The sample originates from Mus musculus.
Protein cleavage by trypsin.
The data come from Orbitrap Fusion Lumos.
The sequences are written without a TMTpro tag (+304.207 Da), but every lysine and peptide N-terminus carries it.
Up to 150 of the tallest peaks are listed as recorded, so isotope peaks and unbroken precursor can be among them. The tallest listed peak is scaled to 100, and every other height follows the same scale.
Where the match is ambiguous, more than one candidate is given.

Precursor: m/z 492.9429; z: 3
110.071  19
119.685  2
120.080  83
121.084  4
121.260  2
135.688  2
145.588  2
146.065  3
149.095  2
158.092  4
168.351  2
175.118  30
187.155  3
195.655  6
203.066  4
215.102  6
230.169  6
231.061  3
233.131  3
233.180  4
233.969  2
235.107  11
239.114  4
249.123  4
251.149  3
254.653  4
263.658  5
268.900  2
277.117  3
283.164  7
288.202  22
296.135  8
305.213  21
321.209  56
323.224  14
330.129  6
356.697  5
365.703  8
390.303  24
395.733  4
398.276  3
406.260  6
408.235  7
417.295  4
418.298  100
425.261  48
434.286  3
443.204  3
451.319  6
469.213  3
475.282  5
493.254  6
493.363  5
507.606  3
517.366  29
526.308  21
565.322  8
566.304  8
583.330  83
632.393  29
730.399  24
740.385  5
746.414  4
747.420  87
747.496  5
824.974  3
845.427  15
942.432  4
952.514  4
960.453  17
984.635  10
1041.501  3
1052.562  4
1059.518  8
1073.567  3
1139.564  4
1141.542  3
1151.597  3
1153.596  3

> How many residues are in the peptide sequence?
10 residues in total.

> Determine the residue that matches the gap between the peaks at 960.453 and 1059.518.
Gap of 99.065 observed, consistent with residue mass 99.068 for valine (V).

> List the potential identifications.
IVDDFGTHLR [very high]

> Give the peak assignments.
  110.071 Imm-H
  120.080 Imm-F
  121.084 Imm-F iso1
  158.092 y1-NH3
  175.118 y1
  203.066 int DD-CO
  215.102 int VD
  231.061 int DD
  239.114 int TH
  251.149 int HL
  254.653 y4-H2O++
  263.658 y4++
  283.164 y5-H2O++
  288.202 y2
  296.135 int GTH
  305.213 whole tag
  330.129 int VDD
  356.697 y6-H2O++
  365.703 y6++
  390.303 a1
  408.235 y3-NH3
  418.298 b1
  425.261 y3
  443.204 int FGTH
  517.366 b2
  526.308 y4
  565.322 y5-H2O
  566.304 y5-NH3
  583.330 y5
  632.393 b3
  730.399 y6
  747.420 b4
  845.427 y7
  960.453 y8
  1041.501 y9-H2O
  1052.562 b7
  1059.518 y9